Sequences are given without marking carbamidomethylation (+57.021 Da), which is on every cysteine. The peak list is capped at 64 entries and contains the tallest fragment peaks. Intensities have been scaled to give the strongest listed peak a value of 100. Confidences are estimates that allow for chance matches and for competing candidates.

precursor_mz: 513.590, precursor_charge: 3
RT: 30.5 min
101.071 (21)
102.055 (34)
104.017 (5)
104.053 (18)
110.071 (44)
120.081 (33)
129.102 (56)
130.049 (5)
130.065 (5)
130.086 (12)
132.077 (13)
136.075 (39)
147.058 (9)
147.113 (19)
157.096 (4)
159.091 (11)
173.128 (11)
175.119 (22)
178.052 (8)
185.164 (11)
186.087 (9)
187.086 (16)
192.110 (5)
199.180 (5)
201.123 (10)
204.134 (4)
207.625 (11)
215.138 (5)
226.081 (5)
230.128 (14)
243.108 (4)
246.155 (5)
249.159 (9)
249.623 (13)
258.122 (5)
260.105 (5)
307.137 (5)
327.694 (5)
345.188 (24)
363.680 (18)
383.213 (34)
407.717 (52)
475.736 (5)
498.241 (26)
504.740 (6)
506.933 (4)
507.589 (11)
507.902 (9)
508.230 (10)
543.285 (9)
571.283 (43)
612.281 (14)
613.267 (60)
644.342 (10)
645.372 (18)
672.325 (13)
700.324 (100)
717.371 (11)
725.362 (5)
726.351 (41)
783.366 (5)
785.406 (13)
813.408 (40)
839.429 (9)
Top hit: RTSPEELLN(deam)DHAR (99%)
Modifications: deamidation on N9
Molecular formula: C63H103N21O24
Bonds covered: 9 of 12
Explained peaks: {"y1": 175.119, "y2": 246.155, "y3": 383.213, "y3 2+": 192.110, "y4": 498.241, "y4 2+": 249.623, "y5": 613.267, "y5 2+": 307.137, "y6": 726.351, "y6 2+": 363.680, "y7": 839.429, "b3": 345.188, "b5": 571.283, "b6": 700.324, "b7": 813.408, "y8-H2O 2+": 475.736, "a5": 543.285, "a6": 672.325, "precursor-H2O 3+": 507.589, "E immonium": 102.055, "H immonium": 110.071}

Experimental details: Organism: Homo sapiens. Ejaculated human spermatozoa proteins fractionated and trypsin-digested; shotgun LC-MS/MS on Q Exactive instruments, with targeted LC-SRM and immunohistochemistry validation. Experimental condition: material: ejaculated spermatozoa. Digestion protease: trypsin. Fragmentation method: HCD.